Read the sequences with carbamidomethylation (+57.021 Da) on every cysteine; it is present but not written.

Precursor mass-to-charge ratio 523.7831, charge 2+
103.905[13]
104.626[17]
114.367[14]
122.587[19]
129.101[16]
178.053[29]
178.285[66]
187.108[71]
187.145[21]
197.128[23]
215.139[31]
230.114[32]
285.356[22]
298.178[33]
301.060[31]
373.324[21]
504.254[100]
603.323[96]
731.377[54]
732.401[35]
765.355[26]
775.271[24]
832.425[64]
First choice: ITTQVGGTGGR - highly likely, 90%
Mods: none | Share of listed intensity explained: 53% | Cleavages seen: 4 of 10 | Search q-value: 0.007 | Order not shown by the fragments: I1-T2, G6-R11
Peak identities: 187.145 (a2); 197.128 (b2-H2O); 215.139 (b2); 230.114 (internal-TQ); 298.178 (b3-H2O); 504.254 (y6); 603.323 (y7); 731.377 (y8); 832.425 (y9)

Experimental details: The material is from Drosophila melanogaster. The study identifies proteins that bind Vha68-3 in Drosophila S2 cells. HA-tagged Vha68-3 was expressed and immunoprecipitated with anti-HA beads, and bound proteins were identified by label-free LC-MS/MS and compared with a control immunoprecipitation. HA-tag immunoprecipitation from transfected S2 cells; SDS-PAGE, in-gel trypsin digestion, StageTip desalting; Easy-nLC 1200 C18 nanoLC, Orbitrap Fusion Lumos DDA with HCD; label-free quantification. Recorded for this sample: strain: S2 cell line; material: cells; extract: anti-HA immunoprecipitate, in-gel digest. Digestion enzyme: trypsin. The measurements were made on Orbitrap Fusion Lumos. Charge deconvolution was applied to those fragments whose charge was readable.